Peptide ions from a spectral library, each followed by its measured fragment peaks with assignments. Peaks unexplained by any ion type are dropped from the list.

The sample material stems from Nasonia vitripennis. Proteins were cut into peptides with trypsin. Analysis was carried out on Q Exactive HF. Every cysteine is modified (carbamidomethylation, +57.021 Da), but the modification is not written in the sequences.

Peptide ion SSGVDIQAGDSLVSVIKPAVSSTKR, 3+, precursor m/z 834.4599
<pre>
- m=175.070;h=8 "b2+"
- m=175.119;h=18 "y1+"
- m=201.123;h=12 "int SL"
- m=214.082;h=23 "b3-H2O+"
- m=232.093;h=28 "b3+"
- m=242.147;h=8 "int IQ"
- m=242.184;h=6 "int IK"
- m=272.123;h=15 "int GVD"
- m=303.166;h=35 "a4+"
- m=331.162;h=14 "b4+"
- m=359.153;h=9 "int SGVD"
- m=428.173;h=21 "b5-H2O+"
- m=446.186;h=32 "b5+"
- m=531.276;h=12 "a6+"
- m=541.257;h=9 "b6-H2O+"
- m=559.267;h=16 "b6+"
- m=740.344;h=6 "b8-H2O+"
- m=758.359;h=9 "b8+"
- m=786.479;h=15 "y15++"
- m=845.482;h=79 "y8+"
- m=872.503;h=56 "y17++"
- m=908.019;h=77 "y18++"
- m=963.045;h=17 "y19-H2O++"
- m=963.538;h=49 "y19-NH3++"
- m=972.049;h=77 "y19++"
- m=973.567;h=44 "y9+"
- m=1028.592;h=32 "y20++"
- m=1086.105;h=60 "y21++"
- m=1086.616;h=100 "y21++ isotope"
- m=1185.713;h=9 "y11+"
- m=1272.767;h=29 "y12+"
- m=1371.836;h=10 "y13+"
</pre>
P(correct): 0.99

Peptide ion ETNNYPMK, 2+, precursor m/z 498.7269
<pre>
- m=70.066;h=28 "Imm-P"
- m=74.061;h=10 "Imm-T"
- m=84.045;h=14 "Imm-E-H2O"
- m=84.081;h=44 "Imm-K-NH3"
- m=87.056;h=8 "Imm-N"
- m=102.055;h=15 "a1+"
- m=104.053;h=4 "Imm-M"
- m=129.102;h=100 "y1-H2O+"
- m=130.086;h=21 "y1-NH3+"
- m=136.076;h=23 "Imm-Y"
- m=147.113;h=44 "y1+"
- m=203.103;h=4 "a2+"
- m=213.088;h=10 "b2-H2O+"
- m=278.153;h=10 "y2+"
- m=375.205;h=38 "y3+"
- m=441.176;h=8 "b4-H2O+"
- m=538.265;h=15 "y4+"
- m=749.331;h=4 "y6-NH3+"
- m=766.356;h=4 "y6+"
</pre>
P(correct): 0.99

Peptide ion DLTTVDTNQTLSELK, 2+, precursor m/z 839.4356
<pre>
- m=129.102;h=44 "y1-H2O+"
- m=130.087;h=15 "y1-NH3+"
- m=147.112;h=19 "y1+"
- m=185.092;h=21 "int TT-H2O"
- m=187.144;h=4 "int LT-CO"
- m=197.129;h=4 "int LT-H2O"
- m=201.123;h=68 "a2+"
- m=203.102;h=10 "int TT"
- m=215.138;h=11 "int LT"
- m=216.097;h=4 "int TN"
- m=229.118;h=51 "b2+"
- m=243.133;h=10 "int EL"
- m=260.196;h=13 "y2+"
- m=312.154;h=18 "b3-H2O+"
- m=330.165;h=15 "b3+"
- m=413.203;h=41 "b4-H2O+"
- m=417.196;h=5 "int TTVD"
- m=431.209;h=4 "b4+"
- m=476.271;h=31 "y4+"
- m=512.274;h=18 "b5-H2O+"
- m=589.355;h=9 "y5+"
- m=690.395;h=11 "y6+"
- m=932.505;h=15 "y8+"
- m=1033.547;h=27 "y9+"
- m=1130.562;h=14 "y10-H2O+"
- m=1148.581;h=100 "y10+"
- m=1185.568;h=5 "b11-NH3+"
- m=1230.618;h=4 "y11-NH3+"
- m=1247.643;h=37 "y11+"
- m=1348.704;h=22 "y12+"
- m=1449.735;h=11 "y13+"
</pre>
P(correct): 0.90

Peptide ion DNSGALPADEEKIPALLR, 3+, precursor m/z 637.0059
<pre>
- m=175.119;h=15 "y1+"
- m=198.087;h=4 "int SGA-H2O"
- m=202.082;h=8 "a2+"
- m=212.067;h=9 "b2-H2O+"
- m=213.050;h=8 "b2-NH3+"
- m=216.097;h=12 "int SGA"
- m=230.077;h=24 "b2+"
- m=284.123;h=12 "int PAD"
- m=285.192;h=4 "y5++"
- m=317.108;h=5 "b3+"
- m=356.120;h=4 "b4-H2O+"
- m=357.103;h=10 "b4-NH3+"
- m=413.165;h=6 "int PADE"
- m=428.141;h=11 "b5-NH3+"
- m=542.208;h=9 "int PADEE"
- m=569.376;h=54 "y5+"
- m=592.335;h=5 "y10++"
- m=627.857;h=7 "y11++"
- m=667.373;h=4 "y12-H2O++"
- m=676.382;h=100 "y12++"
- m=682.462;h=18 "y6+"
- m=732.923;h=25 "y13++"
- m=768.441;h=5 "y14++"
- m=796.955;h=12 "y15++"
- m=810.557;h=11 "y7+"
- m=840.470;h=10 "y16++"
- m=939.604;h=8 "y8+"
- m=1068.636;h=6 "y9+"
- m=1183.674;h=7 "y10+"
- m=1254.699;h=4 "y11+"
- m=1351.760;h=18 "y12+"
</pre>
P(correct): 0.99

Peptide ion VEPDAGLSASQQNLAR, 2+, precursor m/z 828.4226
<pre>
- m=171.112;h=4 "int GL"
- m=175.119;h=22 "y1+"
- m=185.092;h=4 "int PD-CO"
- m=201.122;h=18 "a2+"
- m=213.087;h=28 "int PD"
- m=229.118;h=18 "b2+"
- m=244.092;h=3 "int DAG"
- m=246.155;h=11 "y2+"
- m=284.124;h=28 "int PDA"
- m=341.144;h=13 "int PDAG"
- m=359.239;h=4 "y3+"
- m=454.230;h=18 "int PDAGL"
- m=473.280;h=4 "y4+"
- m=541.260;h=4 "a6+"
- m=569.254;h=3 "b6+"
- m=601.339;h=10 "y5+"
- m=705.362;h=13 "y14-H2O++"
- m=705.851;h=18 "y14-NH3++"
- m=714.365;h=90 "y14++"
- m=729.392;h=8 "y6+"
- m=816.431;h=40 "y7+"
- m=887.468;h=36 "y8+"
- m=974.501;h=100 "y9+"
- m=1087.590;h=18 "y10+"
- m=1144.607;h=43 "y11+"
- m=1215.644;h=19 "y12+"
- m=1427.719;h=26 "y14+"
</pre>
P(correct): 0.99